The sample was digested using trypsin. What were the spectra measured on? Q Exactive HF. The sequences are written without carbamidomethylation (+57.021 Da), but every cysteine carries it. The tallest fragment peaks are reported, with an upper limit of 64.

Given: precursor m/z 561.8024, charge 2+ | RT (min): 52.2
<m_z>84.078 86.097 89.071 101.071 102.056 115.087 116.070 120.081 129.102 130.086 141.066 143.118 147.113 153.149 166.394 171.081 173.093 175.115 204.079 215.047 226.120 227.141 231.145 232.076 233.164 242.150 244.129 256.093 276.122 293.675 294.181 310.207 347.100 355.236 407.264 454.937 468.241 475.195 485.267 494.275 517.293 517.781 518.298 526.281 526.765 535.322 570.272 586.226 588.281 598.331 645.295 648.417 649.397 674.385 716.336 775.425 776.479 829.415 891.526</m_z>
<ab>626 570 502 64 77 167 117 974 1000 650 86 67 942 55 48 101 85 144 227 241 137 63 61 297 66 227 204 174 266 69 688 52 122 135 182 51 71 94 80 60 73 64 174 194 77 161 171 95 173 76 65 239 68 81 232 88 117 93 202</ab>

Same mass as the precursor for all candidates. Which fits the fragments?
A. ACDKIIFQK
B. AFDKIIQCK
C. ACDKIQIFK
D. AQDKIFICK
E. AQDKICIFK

The peptide is ACDKIQIFK (C).

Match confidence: 99%
Matched peaks: 129.102 y1-H2O, 120.081 F immonium, 147.113 y1, 294.181 y2, 130.086 y1-NH3, 86.097 L/I immonium, 232.076 b2, 648.417 y5, 716.336 b6, 204.079 a2, 242.150 internal IQ, 244.129 internal DK, 891.526 y7, 526.281 y8++, 407.264 y3, 518.298 y4-NH3, 588.281 b5, 570.272 b5-H2O, 535.322 y4, 355.236 internal IQI, 347.100 b3, 475.195 b4, 829.415 b7, 485.267 internal DKIQ, 101.071 Q immonium